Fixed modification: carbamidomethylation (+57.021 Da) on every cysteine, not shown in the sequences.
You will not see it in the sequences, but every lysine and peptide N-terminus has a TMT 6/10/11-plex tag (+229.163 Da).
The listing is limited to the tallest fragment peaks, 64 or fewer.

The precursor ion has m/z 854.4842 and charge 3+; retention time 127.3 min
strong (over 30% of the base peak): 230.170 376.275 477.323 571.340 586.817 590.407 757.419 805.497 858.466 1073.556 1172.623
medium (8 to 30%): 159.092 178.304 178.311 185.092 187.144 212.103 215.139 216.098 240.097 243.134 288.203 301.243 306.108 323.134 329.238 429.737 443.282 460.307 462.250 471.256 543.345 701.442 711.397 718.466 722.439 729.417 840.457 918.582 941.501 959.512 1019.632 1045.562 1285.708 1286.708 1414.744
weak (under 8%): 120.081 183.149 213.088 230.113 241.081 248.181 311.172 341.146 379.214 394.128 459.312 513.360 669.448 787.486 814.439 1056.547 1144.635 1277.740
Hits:
1. VNQWTTNVLEQTLSQLTK [near certain, 99%]
Elemental formula: C108[13C]8H191N27[15N]2O35 | Precursor mass error: +1.6 ppm | Explained intensity: 76% | Bond coverage: 17 of 17 | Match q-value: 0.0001
Peaks accounted for:
* 376.275 = y1+ +K
* 477.323 = y2+ +T
* 590.407 = y3+ +L
* 718.466 = y4+ +Q
* 805.497 = y5+ +S
* 918.582 = y6+ +L
* 1019.632 = y7+ +T
* 329.238 = b1+ +V
* 443.282 = b2+ +N
* 571.340 = b3+ +Q
* 757.419 = b4+ +W
* 858.466 = b5+ +T
* 959.512 = b6+ +T
* 1073.556 = b7+ +N
* 1172.623 = b8+ +V
* 1285.708 = b9+ +L
* 1414.744 = b10+ +E
* 459.312 = y2-H2O+
* 701.442 = y4-NH3+
* 787.486 = y5-H2O+
* 840.457 = b5-H2O+
* 941.501 = b6-H2O+
* 301.243 = a1+
* 543.345 = a3+
* 1045.562 = a7+
* 1144.635 = a8+
* 187.144 = internal TL-CO
* 212.103 = internal QT-H2O
* 215.139 = internal TL
* 216.098 = internal TN
* 230.113 = internal QT
* 243.134 = internal LE
* 159.092 = immonium W
* 230.170 = tag ion
* 1286.708 = b9+ iso1

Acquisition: Derived from Mus musculus. Jejunal tissue lysed by bead-beating, trypsin digested, TMT 6-plex labelled, C18 nanoLC 120 min gradient, Orbitrap Fusion Lumos with MS2 and MS3 (SPS) acquisition. Recorded for this sample: material: jejunal tissue. Proteolysis was carried out with trypsin. Note that the data were acquired on Orbitrap Fusion Lumos with HCD fragmentation.